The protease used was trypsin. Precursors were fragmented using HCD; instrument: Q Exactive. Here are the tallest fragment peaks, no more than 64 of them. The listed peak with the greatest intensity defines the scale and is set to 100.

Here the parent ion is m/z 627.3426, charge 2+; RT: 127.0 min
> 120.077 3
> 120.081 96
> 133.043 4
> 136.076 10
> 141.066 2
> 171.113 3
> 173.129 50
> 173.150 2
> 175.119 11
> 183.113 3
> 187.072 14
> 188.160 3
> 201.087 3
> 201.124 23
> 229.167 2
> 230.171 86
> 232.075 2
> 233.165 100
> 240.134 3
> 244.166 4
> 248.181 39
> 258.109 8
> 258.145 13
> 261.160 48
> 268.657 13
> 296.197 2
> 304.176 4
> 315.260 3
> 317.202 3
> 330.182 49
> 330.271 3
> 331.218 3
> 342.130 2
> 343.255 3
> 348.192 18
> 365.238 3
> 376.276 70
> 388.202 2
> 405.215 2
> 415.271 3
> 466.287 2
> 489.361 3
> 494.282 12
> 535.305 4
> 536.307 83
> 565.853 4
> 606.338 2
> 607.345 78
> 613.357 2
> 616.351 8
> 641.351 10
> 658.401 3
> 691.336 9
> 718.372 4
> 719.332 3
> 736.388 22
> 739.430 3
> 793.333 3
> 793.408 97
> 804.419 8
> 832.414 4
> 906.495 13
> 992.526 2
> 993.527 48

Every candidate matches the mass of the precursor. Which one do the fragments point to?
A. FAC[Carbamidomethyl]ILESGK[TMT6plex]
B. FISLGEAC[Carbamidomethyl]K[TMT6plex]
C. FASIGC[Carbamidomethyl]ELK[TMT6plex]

Option B. Per candidate, the matched b and y ions number 1 for A, 10 for B and 2 for C.

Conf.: almost certain
Annotated peaks: Imm-F 120.081 | Imm-C(cam) 133.043 | int(LG) 171.113 | int(IS-CO) 173.129 | int(IS-H2O) 183.113 | int(GE) 187.072 | int(EA) 201.087 | int(IS) 201.124 | tag ion 230.171 | int(AC[Carbamidomethyl]) 232.075 | a_2 233.165 | int(SLG-H2O) 240.134 | int(GEA) 258.109 | int(SLG) 258.145 | b_2 261.160 | b_3-H2O 330.182 | b_3 348.192 | y_1 376.276 | y_5-H2O^2 388.202 | y_2 536.307 | y_3 607.345 | b_7 718.372 | y_4 736.388 | y_5 793.408 | y_6 906.495 | y_7 993.527